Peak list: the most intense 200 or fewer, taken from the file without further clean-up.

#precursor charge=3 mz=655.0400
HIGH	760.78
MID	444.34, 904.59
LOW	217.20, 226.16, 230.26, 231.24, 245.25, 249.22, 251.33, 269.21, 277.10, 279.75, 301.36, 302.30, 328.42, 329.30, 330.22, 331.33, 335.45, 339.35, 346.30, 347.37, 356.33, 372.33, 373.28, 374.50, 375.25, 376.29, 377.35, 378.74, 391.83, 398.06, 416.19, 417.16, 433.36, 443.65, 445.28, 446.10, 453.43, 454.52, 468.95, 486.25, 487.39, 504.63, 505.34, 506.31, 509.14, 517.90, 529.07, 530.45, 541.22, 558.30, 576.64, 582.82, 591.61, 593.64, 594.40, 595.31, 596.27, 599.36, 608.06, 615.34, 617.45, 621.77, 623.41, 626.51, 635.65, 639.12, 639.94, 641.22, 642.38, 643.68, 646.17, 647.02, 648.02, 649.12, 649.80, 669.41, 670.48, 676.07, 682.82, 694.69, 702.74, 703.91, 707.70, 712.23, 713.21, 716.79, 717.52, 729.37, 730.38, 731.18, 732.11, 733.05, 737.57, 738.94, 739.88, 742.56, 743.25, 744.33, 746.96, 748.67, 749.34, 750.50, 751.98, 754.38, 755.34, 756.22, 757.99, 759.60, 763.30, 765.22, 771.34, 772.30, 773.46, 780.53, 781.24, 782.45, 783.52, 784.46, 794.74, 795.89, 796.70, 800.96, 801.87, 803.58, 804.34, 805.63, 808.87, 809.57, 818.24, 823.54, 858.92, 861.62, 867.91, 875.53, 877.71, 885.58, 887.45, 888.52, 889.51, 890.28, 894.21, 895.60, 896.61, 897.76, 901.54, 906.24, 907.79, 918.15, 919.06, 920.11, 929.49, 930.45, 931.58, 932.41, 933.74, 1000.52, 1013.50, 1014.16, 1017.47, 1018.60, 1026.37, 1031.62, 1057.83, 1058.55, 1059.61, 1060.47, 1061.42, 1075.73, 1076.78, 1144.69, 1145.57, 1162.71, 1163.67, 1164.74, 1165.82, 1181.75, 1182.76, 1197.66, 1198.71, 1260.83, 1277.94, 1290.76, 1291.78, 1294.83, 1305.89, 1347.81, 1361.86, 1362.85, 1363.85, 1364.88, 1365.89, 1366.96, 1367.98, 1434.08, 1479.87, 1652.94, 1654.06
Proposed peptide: (+229.16)-VDPQLFERPFEK(+229.16) 99%
Mods: a TMT 6/10/11-plex tag on the N-terminus and a TMT 6/10/11-plex tag on K12
Explained intensity: 64%
Backbone bonds with an ion: 5 of 11
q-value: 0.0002
Protein match: Ankyrin repeat protein (PAPYR_10338, A0ABQ8U654)
Residues: 287-298
Neutral mass: 1962.098 Da
Stretches of unproven order: P3-E7, P9-E11
Fragment matches: 329.30 = b1+, 376.29 = y1+, 377.35 = y1+ isotope, 444.34 = b2+, 445.28 = b2+ isotope, 453.43 = y5++, 608.06 = b8++, 749.34 = y4+, 750.50 = y4+ isotope, 760.78 = y10++, 794.74 = b11++, 818.24 = y11++

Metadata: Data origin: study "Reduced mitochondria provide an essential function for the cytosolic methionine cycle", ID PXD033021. Sample: Paratrimastix pyriformis. The sample: material: cells; tmt channels: differential centrifugation subcellular fractions (LOPIT). Enzymatic digestion was performed using trypsin. MS instrument: Orbitrap Fusion | fragmentation: CID. MS2 resolution: low (0.5 m/z tolerance).